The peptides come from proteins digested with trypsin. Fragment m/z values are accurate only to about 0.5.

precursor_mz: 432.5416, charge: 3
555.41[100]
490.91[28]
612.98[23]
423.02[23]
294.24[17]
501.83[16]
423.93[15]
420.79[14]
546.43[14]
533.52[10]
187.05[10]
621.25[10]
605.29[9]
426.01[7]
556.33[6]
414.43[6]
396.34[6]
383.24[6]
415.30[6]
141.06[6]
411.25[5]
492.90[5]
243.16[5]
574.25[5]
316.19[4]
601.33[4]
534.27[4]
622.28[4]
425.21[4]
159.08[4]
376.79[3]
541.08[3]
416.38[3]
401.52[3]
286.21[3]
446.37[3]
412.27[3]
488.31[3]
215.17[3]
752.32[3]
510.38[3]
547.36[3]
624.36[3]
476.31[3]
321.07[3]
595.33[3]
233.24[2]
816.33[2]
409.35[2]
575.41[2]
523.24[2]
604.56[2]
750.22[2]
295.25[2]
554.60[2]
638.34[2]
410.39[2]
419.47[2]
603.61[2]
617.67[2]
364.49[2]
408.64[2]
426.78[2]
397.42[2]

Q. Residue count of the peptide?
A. 11 residues long.

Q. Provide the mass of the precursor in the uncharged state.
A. 1294.603 Da, obtained as 3 × (m/z − 1.00728).

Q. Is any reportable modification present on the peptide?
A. No reportable modification.

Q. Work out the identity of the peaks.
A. 294.24 -> y2 +FK, 409.35 -> y3 +D, 523.24 -> y4 +N, 624.36 -> y5 +T, 752.32 -> y6 +K, 376.79 -> y6(2+), 490.91 -> y8(2+) +ID, 555.41 -> y9(2+) +E, 612.98 -> y10(2+) +D, 187.05 -> b2 +AD, 316.19 -> b3 +E, 501.83 -> b9(2+), 546.43 -> y9-H2O(2+), 411.25 -> b4-H2O

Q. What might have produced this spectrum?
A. {"ADEIDKTNDFK": 0.99}

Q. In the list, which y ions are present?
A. y2, y3, y4, y5, y6, y8, y9 and y10.